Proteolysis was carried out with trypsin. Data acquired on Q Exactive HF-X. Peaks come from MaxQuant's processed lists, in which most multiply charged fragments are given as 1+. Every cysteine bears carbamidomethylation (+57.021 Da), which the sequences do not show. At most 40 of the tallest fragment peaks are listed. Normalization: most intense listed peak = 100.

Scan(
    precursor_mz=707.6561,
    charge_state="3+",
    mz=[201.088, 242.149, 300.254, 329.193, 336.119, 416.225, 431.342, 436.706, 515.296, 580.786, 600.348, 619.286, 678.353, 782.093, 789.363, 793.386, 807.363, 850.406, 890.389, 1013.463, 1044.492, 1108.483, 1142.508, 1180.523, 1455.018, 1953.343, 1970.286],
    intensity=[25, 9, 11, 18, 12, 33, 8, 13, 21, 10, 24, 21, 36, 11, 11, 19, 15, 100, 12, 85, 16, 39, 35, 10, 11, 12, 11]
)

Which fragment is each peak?
329.193,y3
416.225,y4
515.296,y5
678.353,y6
793.386,y7
850.406,y8
1013.463,y9
1142.508,y10
619.286,b5
807.363,b7
1108.483,b10
201.088,b3-H2O++
789.363,b7-H2O
890.389,b8-H2O
1044.492,b10-CH4SO
336.119,internal-YGD

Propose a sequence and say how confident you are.
  M(ox)RDSISTTAEYGDYVSGPR [near certain]